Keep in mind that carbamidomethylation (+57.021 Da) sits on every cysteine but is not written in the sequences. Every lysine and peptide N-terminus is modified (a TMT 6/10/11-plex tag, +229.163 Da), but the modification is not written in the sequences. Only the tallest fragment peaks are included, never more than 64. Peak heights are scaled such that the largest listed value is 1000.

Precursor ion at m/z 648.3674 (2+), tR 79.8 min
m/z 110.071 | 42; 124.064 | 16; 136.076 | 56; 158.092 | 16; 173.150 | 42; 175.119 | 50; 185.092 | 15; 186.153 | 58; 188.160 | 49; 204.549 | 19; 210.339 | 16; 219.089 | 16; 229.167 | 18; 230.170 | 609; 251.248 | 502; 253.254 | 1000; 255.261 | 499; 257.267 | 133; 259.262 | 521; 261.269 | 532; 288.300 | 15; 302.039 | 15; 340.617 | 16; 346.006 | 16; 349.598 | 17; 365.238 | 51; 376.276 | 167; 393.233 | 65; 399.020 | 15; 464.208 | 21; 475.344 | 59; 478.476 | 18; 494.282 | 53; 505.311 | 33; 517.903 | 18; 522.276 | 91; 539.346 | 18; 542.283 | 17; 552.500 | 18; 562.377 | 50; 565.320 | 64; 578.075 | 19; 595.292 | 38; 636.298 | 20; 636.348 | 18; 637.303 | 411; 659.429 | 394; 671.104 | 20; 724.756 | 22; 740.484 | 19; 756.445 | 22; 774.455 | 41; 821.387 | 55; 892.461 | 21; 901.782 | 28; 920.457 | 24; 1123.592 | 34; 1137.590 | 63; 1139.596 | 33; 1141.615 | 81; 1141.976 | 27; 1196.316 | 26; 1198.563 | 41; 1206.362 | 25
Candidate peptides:
1. YEDPSVK, 99%
Modifications: only the fixed ones; Formula: C53[13C]8H96N10[15N]2O18; Theoretical neutral mass: 1294.7175 Da; Precursor mass error: +2.1 ppm; Intensity explained: 33%
Annotation:
imm(Y): 136.076
tag ion: 230.170
a1: 365.238
y1: 376.276
b1: 393.233
y2: 475.344
a2: 494.282
b2: 522.276
y3: 562.377
b3: 637.303
y4: 659.429
y5-H2O: 756.445
y5: 774.455
b5: 821.387
a6: 892.461
b6: 920.457

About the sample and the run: Source species: Mytilus galloprovincialis. Sample details: material: oocytes; multiplexed conditions: seawater control, DMSO 1.5 M, ethylene glycol 1.5 M, each cryoprotectant with flash freezing or monitored slow freezing; fraction: 2. Digested with trypsin. Data acquired on LTQ Orbitrap Elite.